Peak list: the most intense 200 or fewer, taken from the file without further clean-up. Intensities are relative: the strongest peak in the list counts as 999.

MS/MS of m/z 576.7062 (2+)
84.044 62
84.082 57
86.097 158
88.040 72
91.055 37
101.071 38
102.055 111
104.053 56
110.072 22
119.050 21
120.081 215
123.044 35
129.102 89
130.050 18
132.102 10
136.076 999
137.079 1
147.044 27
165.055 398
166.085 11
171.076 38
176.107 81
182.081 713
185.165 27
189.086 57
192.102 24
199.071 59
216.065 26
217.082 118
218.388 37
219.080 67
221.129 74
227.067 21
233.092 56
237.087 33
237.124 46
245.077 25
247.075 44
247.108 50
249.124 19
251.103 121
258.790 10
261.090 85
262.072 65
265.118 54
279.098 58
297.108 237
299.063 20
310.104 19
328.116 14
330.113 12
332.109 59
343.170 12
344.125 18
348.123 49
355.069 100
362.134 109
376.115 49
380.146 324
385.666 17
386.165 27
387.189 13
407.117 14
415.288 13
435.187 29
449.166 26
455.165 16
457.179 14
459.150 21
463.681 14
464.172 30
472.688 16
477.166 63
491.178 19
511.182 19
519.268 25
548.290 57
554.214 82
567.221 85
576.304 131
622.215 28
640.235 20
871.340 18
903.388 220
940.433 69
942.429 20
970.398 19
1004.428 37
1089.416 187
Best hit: YTDMESEDY (almost certain, 99%)
Modifications: none; Molecular formula: C48H65N9O22S; Calculated monoisotopic mass: 1151.3965 Da; Mass error: +1.2 ppm; Intensity explained: 54%; Bonds covered: 6 of 8; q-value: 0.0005; Species: Homo sapiens; Measured neutral mass: 1151.398 Da; Order not fixed by the main ion series: Y1-T2, S6-E7
Annotated peaks: 182.081 = y1, 297.108 = y2, 265.118 = b2, 380.146 = b3, 511.182 = b4, 640.235 = b5, 279.098 = y2-H2O, 247.108 = b2-H2O, 362.134 = b3-H2O, 622.215 = b5-H2O, 237.124 = a2, 189.086 = int TD-CO, 199.071 = int TD-H2O, 217.082 = int TD, 219.080 = int DM-CO, 227.067 = int ED-H2O, 245.077 = int ED, 247.075 = int DM, 261.090 = int ME, 330.113 = int TDM-H2O, 332.109 = int SED, 348.123 = int TDM, 376.115 = int DME, 477.166 = int TDME, 84.044 = imm E-H2O, 88.040 = imm D, 102.055 = imm E, 104.053 = imm M, 136.076 = imm Y, 137.079 = imm Y iso1

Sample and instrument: This sample is of Homo sapiens origin. Experimental condition: extract: MHC class I immunoprecipitated peptides. Protease digestion: not performed. Data acquired on orbitrap.